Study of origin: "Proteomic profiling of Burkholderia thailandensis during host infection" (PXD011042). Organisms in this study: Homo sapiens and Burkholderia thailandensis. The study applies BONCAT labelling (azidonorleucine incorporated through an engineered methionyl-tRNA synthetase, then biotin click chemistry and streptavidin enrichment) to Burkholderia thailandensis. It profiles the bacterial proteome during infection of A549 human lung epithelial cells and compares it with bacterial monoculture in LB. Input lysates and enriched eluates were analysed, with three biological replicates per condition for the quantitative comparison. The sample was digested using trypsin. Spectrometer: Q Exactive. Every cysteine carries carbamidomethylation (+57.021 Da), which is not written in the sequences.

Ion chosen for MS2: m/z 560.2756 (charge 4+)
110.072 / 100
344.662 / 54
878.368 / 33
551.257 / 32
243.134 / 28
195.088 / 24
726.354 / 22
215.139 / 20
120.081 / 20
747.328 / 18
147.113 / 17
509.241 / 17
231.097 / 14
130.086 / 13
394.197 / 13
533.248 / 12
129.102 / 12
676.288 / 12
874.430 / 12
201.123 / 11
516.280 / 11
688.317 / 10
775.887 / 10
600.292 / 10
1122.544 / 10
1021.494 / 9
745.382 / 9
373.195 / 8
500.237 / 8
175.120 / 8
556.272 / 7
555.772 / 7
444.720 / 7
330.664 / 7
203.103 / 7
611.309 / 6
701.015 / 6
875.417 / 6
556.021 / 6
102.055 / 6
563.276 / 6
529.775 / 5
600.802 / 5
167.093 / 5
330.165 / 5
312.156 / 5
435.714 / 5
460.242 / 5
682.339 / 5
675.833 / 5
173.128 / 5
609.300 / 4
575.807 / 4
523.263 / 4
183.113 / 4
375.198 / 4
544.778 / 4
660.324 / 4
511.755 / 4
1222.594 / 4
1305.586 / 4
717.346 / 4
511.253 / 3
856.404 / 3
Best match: HGPSTAHVTEVTFEERPTDK 0.99
Elemental formula: C96H148N28O34
Calculated monoisotopic mass: 2237.0713 Da
Mass error: +0.9 ppm
From protein: Acylphosphatase (acyP, Q2T321)
Observed mass: 2237.073 Da
Stretches of unproven order: P3-A6, E15-R16, P17-D19
Interpreted peaks:
110.072 / 100 Imm-H
344.662 / 54 b7^2
878.368 / 33 unassigned
551.257 / 32 b6
243.134 / 28 unassigned
195.088 / 24 b2
726.354 / 22 y12^2
215.139 / 20 unassigned
120.081 / 20 Imm-F
747.328 / 18 unassigned
147.113 / 17 y1
509.241 / 17 b10^2
231.097 / 14 internal TE
130.086 / 13 y1-17
394.197 / 13 b8^2
533.248 / 12 b6-18
129.102 / 12 y1-18
676.288 / 12 unassigned
874.430 / 12 y7
201.123 / 11 internal VT
516.280 / 11 unassigned
688.317 / 10 b7
775.887 / 10 y13^2
600.292 / 10 b12-18^2
1122.544 / 10 y9
1021.494 / 9 y8
745.382 / 9 y6
373.195 / 8 y6^2
500.237 / 8 b10-18^2
175.120 / 8 unassigned
556.272 / 7 precursor-17^4 iso1
555.772 / 7 precursor-18^4
444.720 / 7 b9^2
330.664 / 7 unassigned
203.103 / 7 internal TE-28
611.309 / 6 y10^2
701.015 / 6 y19^3
875.417 / 6 unassigned
556.021 / 6 precursor-17^4
102.055 / 6 Imm-E
563.276 / 6 y14^3
529.775 / 5 unassigned
600.802 / 5 unassigned
167.093 / 5 a2
330.165 / 5 internal VTE
312.156 / 5 internal VTE-18
435.714 / 5 b9-18^2
460.242 / 5 y4
682.339 / 5 unassigned
675.833 / 5 y11^2
173.128 / 5 internal VT-28
609.300 / 4 b12^2
575.807 / 4 unassigned
523.263 / 4 a6
183.113 / 4 internal VT-18
375.198 / 4 unassigned
544.778 / 4 unassigned
660.324 / 4 a7
511.755 / 4 y18^4
1222.594 / 4 unassigned
1305.586 / 4 unassigned
717.346 / 4 y12-18^2
511.253 / 3 y8^2
856.404 / 3 unassigned